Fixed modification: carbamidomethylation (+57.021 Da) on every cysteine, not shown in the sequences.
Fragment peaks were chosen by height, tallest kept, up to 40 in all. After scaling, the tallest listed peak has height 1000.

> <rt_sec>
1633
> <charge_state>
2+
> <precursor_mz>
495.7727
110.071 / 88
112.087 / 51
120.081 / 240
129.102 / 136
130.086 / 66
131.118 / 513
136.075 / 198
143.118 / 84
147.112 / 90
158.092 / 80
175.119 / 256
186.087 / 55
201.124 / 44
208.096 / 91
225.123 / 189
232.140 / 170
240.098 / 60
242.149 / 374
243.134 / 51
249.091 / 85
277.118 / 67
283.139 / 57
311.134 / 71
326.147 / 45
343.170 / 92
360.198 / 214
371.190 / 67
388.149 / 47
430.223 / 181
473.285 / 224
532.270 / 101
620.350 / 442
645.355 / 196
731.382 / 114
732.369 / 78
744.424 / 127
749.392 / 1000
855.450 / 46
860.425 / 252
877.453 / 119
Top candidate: LQEFLQGR
Certainty: 99%
Modified residues: none | Elemental formula: C44H71N13O13 | Monoisotopic mass: 989.5294 Da | Explained intensity: 66% | Backbone bonds with an ion: 7 of 7 | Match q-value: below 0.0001 | Measured neutral mass: 989.531 Da
Ion assignments:
175.12: y1
232.14: y2
360.20: y3
473.29: y4
620.35: y5
749.39: y6
877.45: y7
242.15: b2
371.19: b3
158.09: y1-NH3
343.17: y3-NH3
731.38: y6-H2O
732.37: y6-NH3
860.43: y7-NH3
430.22: y7-H2O(2+)
225.12: b2-NH3
186.09: QG internal
277.12: EF internal
112.09: immonium R-NH3
120.08: immonium F

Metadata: Enzyme used for proteolysis: trypsin. MS instrument: Q Exactive | fragmentation: HCD.